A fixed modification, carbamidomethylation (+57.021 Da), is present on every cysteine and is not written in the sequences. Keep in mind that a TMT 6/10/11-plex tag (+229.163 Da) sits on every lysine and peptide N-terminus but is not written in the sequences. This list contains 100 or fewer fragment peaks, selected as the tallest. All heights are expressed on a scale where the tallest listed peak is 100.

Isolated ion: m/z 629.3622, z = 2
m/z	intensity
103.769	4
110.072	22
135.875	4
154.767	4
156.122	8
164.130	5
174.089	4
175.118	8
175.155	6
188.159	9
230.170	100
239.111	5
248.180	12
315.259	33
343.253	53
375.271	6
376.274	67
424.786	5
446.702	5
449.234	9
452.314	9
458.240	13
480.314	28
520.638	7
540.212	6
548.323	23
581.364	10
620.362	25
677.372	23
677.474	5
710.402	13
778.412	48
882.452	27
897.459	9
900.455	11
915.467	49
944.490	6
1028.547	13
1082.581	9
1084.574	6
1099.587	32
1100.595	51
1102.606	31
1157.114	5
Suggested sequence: IHTEGDK, 50%; or LHTEGDK, 50%
These differ only by I and L, which have the same mass.
Peak labels for the leading candidate: 376.274 is y1 | 548.323 is y3 | 677.372 is y4 | 778.412 is y5 | 915.467 is y6 | 458.240 is y6++ | 343.253 is b1 | 480.314 is b2 | 581.364 is b3 | 710.402 is b4 | 882.452 is b6 | 897.459 is y6-H2O | 449.234 is y6-H2O++ | 315.259 is a1 | 452.314 is a2 | 620.362 is p-H2O++ | 239.111 is int HT | 110.072 is immonium H | 230.170 is whole tag

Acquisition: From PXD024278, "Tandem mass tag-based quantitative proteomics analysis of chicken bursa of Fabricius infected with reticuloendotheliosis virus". The sample originates from Gallus gallus. Sample conditions: strain: specific-pathogen-free chicken; material: bursa of Fabricius; fraction: 5. Digest: trypsin. How were the spectra acquired? On Q Exactive Plus, using HCD.